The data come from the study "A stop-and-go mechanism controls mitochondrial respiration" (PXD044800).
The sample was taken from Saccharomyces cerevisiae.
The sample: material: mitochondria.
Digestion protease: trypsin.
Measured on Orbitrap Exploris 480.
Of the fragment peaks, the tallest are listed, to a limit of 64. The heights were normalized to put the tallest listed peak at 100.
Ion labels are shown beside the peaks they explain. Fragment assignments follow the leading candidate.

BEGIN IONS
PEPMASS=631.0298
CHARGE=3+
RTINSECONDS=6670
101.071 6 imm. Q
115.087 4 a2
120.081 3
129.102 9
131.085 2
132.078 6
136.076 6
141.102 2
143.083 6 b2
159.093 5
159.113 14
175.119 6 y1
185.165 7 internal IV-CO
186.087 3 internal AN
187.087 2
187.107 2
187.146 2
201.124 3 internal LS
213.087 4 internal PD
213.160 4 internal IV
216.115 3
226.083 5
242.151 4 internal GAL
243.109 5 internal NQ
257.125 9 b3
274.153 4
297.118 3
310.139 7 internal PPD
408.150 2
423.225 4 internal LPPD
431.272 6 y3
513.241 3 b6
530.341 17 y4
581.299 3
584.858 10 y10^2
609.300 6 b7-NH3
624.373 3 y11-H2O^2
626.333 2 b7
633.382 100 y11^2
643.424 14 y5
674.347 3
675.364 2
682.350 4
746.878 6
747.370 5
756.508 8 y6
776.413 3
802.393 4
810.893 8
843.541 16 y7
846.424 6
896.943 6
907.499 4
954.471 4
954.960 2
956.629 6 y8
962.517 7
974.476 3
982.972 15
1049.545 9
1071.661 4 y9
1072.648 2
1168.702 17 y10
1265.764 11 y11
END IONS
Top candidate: AANQGALPPDLSLIVK(+57.02)AR
How sure: 75%